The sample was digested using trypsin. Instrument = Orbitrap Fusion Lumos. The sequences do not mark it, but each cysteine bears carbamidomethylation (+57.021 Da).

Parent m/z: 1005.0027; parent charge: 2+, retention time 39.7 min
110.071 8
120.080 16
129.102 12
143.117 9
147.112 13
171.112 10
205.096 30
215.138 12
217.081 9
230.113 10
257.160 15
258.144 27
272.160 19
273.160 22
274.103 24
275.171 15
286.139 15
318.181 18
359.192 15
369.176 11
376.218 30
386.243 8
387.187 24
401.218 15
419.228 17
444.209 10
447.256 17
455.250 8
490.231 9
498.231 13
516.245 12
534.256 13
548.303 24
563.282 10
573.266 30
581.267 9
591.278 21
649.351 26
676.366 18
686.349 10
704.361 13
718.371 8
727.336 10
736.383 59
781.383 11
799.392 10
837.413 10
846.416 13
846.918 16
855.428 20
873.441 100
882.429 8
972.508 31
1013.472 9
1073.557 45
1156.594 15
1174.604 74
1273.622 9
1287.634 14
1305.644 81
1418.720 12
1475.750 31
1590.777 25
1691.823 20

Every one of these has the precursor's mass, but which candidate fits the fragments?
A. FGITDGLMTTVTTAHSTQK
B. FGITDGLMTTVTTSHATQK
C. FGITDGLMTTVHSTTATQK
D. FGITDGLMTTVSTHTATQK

Answer: C

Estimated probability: 0.99
Fragment assignments: 110.071 immonium H, 120.080 immonium F, 129.102 y(1)-H2O, 143.117 GI-CO internal, 147.112 y(1), 171.112 GI internal, 205.096 b(2), 215.138 IT internal, 217.081 TD internal, 230.113 TQ internal, 257.160 y(2)-H2O, 258.144 y(2)-NH3, 272.160 GIT internal, 274.103 TDG internal, 275.171 y(2), 286.139 DGL internal, 318.181 b(3), 359.192 y(3)-NH3, 376.218 y(3), 387.187 GITD internal, 401.218 b(4)-H2O, 419.228 b(4), 447.256 y(4), 516.245 b(5)-H2O, 534.256 b(5), 548.303 y(5), 563.282 a(6), 573.266 b(6)-H2O, 591.278 b(6), 649.351 y(6), 676.366 a(7), 686.349 b(7)-H2O, 704.361 b(7), 718.371 y(7)-H2O, 736.383 y(7), 837.413 y(16)-H2O^2, 846.416 y(16)^2, 846.918 y(16)^2 iso1, 855.428 y(8)-H2O, 873.441 y(8), 972.508 y(9), 1073.557 y(10), 1156.594 y(11)-H2O, 1174.604 y(11), 1273.622 b(12), 1287.634 y(12)-H2O, 1305.644 y(12), 1418.720 y(13), 1475.750 y(14), 1590.777 y(15), 1691.823 y(16)